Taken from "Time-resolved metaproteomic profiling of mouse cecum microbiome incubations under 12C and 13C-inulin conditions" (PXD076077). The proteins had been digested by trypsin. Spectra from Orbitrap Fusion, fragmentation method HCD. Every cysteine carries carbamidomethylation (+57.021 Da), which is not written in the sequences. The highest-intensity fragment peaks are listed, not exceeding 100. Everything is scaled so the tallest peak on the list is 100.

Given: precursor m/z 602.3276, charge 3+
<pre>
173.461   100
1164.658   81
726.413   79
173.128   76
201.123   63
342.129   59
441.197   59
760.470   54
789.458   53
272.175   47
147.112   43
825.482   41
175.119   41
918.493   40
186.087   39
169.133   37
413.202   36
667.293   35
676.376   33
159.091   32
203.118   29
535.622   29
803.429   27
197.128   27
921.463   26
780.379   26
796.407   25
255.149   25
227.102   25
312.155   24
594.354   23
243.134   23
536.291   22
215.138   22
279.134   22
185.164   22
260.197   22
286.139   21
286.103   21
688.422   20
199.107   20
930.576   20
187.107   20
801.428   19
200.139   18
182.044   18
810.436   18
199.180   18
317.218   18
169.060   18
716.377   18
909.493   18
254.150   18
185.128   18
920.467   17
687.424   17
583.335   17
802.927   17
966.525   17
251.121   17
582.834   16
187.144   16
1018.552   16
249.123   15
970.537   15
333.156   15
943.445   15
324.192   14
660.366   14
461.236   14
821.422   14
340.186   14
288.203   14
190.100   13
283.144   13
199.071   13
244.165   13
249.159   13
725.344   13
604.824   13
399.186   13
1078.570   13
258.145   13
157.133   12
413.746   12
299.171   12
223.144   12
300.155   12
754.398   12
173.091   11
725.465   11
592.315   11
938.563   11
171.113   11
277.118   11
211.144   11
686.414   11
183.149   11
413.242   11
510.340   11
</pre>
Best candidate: VTPEDVPEIVSEHLLK, firm, 99%
Modifications: none; Elemental formula: C81H133N19O27; Precursor mass error: -0.5 ppm; Bond coverage: 10 of 15; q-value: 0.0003; Order not fixed by the main ion series: V1-T2, E4-V6, P7-E8, S11-E12
Annotation: 147.112 (y1), 173.128 (a2), 187.144 (y3++), 201.123 (b2), 260.197 (y2), 312.155 (internal DVP), 340.186 (internal PEI), 342.129 (internal PED), 413.242 (y7++), 441.197 (internal PEDV), 510.340 (y4), 535.622 (y14+++), 582.834 (y10++), 583.335 (y10++ 13C), 667.293 (internal PEDVPE), 726.413 (y6), 754.398 (y13++), 802.927 (y14++), 803.429 (y14++ 13C), 825.482 (y7), 938.563 (y8), 1164.658 (y10)